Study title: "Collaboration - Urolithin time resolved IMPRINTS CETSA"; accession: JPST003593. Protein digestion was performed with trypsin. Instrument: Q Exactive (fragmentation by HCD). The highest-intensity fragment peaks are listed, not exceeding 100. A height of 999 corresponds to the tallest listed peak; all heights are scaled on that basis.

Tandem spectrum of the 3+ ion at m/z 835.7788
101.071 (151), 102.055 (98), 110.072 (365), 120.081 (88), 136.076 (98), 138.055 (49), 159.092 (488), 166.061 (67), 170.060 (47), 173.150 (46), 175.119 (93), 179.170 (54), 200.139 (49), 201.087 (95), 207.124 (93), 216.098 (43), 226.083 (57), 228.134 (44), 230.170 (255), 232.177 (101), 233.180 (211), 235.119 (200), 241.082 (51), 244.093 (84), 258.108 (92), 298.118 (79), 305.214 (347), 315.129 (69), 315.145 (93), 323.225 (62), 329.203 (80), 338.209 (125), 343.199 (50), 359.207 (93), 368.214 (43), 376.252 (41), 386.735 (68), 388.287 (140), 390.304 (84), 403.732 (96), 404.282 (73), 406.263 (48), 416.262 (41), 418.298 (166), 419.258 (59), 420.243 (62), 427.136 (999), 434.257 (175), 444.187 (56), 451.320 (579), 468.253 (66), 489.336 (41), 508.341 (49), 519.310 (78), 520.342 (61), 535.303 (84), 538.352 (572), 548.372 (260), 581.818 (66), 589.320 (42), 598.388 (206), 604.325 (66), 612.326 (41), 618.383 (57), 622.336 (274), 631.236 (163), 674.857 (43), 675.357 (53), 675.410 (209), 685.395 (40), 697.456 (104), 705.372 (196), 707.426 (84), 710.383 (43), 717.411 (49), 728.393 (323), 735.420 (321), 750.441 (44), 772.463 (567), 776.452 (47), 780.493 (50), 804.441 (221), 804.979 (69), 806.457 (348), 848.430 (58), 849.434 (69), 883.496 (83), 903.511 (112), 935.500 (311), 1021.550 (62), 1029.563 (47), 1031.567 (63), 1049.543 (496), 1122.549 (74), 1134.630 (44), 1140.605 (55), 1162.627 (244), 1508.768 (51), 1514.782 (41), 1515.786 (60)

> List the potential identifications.
[TMTpro]-ETSLAENIWQEQPHSK[TMTpro]
Est. probability: 0.99

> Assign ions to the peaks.
mz,ion
101.071,immonium Q
102.055,immonium E
110.072,immonium H
159.092,immonium W
200.139,internal NI-CO
201.087,internal AE
207.124,internal PH-CO
216.098,internal EN-CO
226.083,internal EN-H2O
228.134,internal NI
235.119,internal PH
244.093,internal EN
258.108,internal QE
305.214,whole tag
315.129,internal AEN
315.145,internal WQ
329.203,y3-H2O++
338.209,y3++
386.735,y4++
406.263,a1
434.257,b1
444.187,internal WQE
451.320,y1
520.342,y2-H2O
535.303,b2
538.352,y2
604.325,b3-H2O
622.336,b3
675.410,y3
707.426,a4
717.411,b4-H2O
735.420,b4
772.463,y4
806.457,b5
883.496,y5-NH3
935.500,b6
1021.550,a7
1029.563,y6
1049.543,b7
1134.630,a8
1140.605,y7-NH3
1162.627,b8

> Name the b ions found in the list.
b1, b2, b3, b4, b5, b6, b7 and b8.

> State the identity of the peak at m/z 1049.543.
The signal at m/z 1049.543 corresponds to b7, namely the first 7 residues (ETSLAEN), charge 1+.